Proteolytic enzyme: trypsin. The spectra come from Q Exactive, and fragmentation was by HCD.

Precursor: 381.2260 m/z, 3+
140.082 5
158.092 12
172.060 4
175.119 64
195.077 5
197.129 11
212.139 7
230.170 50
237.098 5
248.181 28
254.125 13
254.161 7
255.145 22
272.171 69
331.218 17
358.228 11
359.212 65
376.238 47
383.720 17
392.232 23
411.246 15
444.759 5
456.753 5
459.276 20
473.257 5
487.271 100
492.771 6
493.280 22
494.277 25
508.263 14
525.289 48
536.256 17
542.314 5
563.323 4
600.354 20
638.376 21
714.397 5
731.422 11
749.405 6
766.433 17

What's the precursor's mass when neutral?
A neutral mass of 1140.656 Da follows from (m/z − 1.00728) × 3.

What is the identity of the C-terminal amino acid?
Arginine [R].

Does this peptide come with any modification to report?
Yes. Modification entry: a TMT 6/10/11-plex tag on the N-terminus.

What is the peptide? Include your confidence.
1. (tmt)-EQLNRPR, probability 99%

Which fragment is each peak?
[(158.09, "y(1)-NH3"), (175.12, "y(1)"), (230.17, "intact tag"), (254.16, "y(2)-H2O"), (255.15, "y(2)-NH3"), (272.17, "y(2)"), (331.22, "a(1)"), (359.21, "b(1)"), (383.72, "y(6)-NH3++"), (392.23, "y(6)++"), (411.25, "y(3)-NH3"), (459.28, "a(2)"), (487.27, "b(2)"), (525.29, "y(4)-NH3"), (542.31, "y(4)"), (600.35, "b(3)"), (638.38, "y(5)-NH3"), (714.40, "b(4)"), (766.43, "y(6)-NH3")]

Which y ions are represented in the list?
y1, y2, y4 and y6.

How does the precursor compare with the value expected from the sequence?
The theoretical value, m/z 381.2262, yields a relative error of -0.4 ppm.